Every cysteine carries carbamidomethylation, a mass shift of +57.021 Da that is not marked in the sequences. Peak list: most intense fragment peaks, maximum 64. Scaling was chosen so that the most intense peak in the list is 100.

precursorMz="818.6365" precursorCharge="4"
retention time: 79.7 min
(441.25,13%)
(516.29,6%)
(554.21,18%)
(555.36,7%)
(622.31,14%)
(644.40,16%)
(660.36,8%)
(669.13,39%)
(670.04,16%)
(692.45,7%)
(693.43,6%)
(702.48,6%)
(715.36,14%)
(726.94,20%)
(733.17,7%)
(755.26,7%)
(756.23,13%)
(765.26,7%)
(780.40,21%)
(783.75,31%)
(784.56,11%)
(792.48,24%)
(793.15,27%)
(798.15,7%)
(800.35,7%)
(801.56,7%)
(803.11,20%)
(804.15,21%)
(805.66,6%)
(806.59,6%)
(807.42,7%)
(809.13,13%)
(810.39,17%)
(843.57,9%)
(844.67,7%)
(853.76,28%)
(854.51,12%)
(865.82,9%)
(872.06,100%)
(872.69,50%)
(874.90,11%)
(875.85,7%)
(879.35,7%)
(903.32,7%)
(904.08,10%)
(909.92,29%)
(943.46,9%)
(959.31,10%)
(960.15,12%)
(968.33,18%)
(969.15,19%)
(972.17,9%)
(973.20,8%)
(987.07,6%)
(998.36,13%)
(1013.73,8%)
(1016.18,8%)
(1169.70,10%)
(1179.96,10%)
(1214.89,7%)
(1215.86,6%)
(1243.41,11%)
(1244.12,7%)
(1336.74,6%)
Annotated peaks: {"y4": 516.29, "y5 +Q": 644.40, "y6 +A": 715.36, "y7 +Q": 843.57, "y12": 1336.74, "y12++": 669.13, "y16++": 853.76, "y17++ +L": 909.92, "y27+++": 998.36, "b12++": 726.94, "b13++ +L": 783.75, "b16++ +GPS": 904.08, "b17++ +Q": 968.33, "b14-H2O++": 803.11}
Sequence: DYLGDFIEHYAQLGPSQPPDLAQAQDEPR with an M+1 precursor
Probability: 55%
Other possibilities: DYLGDFIEHYAQ(deam)LGPSQPPDLAQAQDEPR 15%; DYLGDFIEHYAQLGPSQ(deam)PPDLAQAQDEPR 10%
Precursor neutral mass: 3270.517 Da (M+1 peak)

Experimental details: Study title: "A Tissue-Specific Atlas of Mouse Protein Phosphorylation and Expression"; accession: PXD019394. The sample under study is from Mus musculus. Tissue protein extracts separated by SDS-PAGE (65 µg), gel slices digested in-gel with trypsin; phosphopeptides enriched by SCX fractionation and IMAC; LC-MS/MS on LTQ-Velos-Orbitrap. Sample conditions: run type: fraction series; material: brain; extract: whole proteome, in-gel tryptic digest; fraction: 9. Digestion enzyme: trypsin. The peptide ions were fragmented by CID. Low-resolution MS/MS; allow 0.5 m/z on fragment masses.